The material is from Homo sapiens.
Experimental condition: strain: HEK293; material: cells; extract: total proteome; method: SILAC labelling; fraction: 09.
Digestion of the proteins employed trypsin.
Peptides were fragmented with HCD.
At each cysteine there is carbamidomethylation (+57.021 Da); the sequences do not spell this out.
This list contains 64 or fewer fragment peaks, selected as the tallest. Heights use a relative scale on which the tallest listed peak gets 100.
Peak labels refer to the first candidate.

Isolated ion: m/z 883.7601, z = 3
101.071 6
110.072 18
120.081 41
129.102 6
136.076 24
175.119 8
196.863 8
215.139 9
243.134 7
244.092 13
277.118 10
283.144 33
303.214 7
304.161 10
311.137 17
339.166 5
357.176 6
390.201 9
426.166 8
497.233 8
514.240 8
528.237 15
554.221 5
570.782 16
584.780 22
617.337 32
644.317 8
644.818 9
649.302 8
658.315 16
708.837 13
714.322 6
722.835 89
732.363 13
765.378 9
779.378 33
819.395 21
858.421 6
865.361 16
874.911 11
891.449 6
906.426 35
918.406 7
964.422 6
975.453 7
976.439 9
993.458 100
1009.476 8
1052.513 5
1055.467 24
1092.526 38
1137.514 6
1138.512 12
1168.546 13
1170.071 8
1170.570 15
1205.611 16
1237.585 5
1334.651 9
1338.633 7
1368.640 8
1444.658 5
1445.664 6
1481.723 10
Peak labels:
- y(2), 303.214
- y(5), 617.337
- y(6), 732.363
- y(7), 819.395
- y(8), 906.426
- y(9), 993.458
- y(9)(2+), 497.233
- y(10), 1092.526
- y(11), 1205.611
- y(12), 1334.651
- y(13), 1481.723
- y(20)(2+), 1170.071
- b(2), 311.137
- b(3), 426.166
- b(4), 554.221
- b(7), 918.406
- b(8), 1055.467
- b(8)(2+), 528.237
- b(9), 1168.546
- b(9)(2+), 584.780
- b(10)(2+), 658.315
- b(11), 1444.658
- b(11)(2+), 722.835
- b(12)(2+), 779.378
- y(1)-H2O, 129.102
- y(9)-H2O, 975.453
- y(9)-NH3, 976.439
- b(5)-H2O, 649.302
- b(11)-NH3(2+), 714.322
- a(2), 283.144
- EL-CO internal, 215.139
- EL internal, 243.134
- DQ internal, 244.092
- FE internal, 277.118
- DQL internal, 357.176
- IFE internal, 390.201
- imm. Q, 101.071
- imm. H, 110.072
- imm. F, 120.081
- imm. Y, 136.076
- y(20)(2+) 13C, 1170.570
- b(11) 13C, 1445.664
Hits:
- FYDQLNHHIFELVSSSDANERK (prob. 0.99)
Elemental formula: C117H173N33O38 | Theoretical neutral mass: 2648.2619 Da | Precursor mass error: -1.3 ppm | Bond coverage: 15 of 21 | Organism: Homo sapiens | Measured neutral mass: 2648.258 Da